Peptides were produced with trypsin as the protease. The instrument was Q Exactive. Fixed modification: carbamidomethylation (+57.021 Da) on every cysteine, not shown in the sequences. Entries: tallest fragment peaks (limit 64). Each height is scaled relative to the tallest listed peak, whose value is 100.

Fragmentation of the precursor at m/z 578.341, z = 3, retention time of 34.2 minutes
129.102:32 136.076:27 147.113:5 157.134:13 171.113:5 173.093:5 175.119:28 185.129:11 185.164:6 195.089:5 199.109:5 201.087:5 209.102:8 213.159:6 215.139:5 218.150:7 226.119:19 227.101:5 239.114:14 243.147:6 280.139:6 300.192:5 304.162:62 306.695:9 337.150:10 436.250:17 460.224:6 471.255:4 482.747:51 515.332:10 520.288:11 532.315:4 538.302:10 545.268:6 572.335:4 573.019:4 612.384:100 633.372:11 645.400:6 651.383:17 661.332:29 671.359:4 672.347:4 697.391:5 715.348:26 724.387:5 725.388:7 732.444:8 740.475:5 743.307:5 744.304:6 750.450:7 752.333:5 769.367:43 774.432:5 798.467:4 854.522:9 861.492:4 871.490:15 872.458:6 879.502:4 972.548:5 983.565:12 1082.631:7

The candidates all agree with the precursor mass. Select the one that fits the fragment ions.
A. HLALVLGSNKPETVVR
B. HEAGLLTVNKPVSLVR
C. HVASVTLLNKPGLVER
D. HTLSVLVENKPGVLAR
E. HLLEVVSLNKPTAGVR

D fits best.

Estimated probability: 99%
Fragment annotation:
y1 +R	175.12
y5	515.33
y6 +P	612.38
y6 2+	306.70
y7 +K	740.48
y8 +N	854.52
y9 +E	983.57
y10 +V	1082.63
b2 +HT	239.11
b5 +LSV	538.30
b6 +L	651.38
b7 +V	750.45
b8 +E	879.50
b5-H2O	520.29
b6-H2O	633.37
b7-H2O	732.44
b8-H2O	861.49
precursor-H2O 3+	572.34
internal LSV	300.19
internal VENK	471.26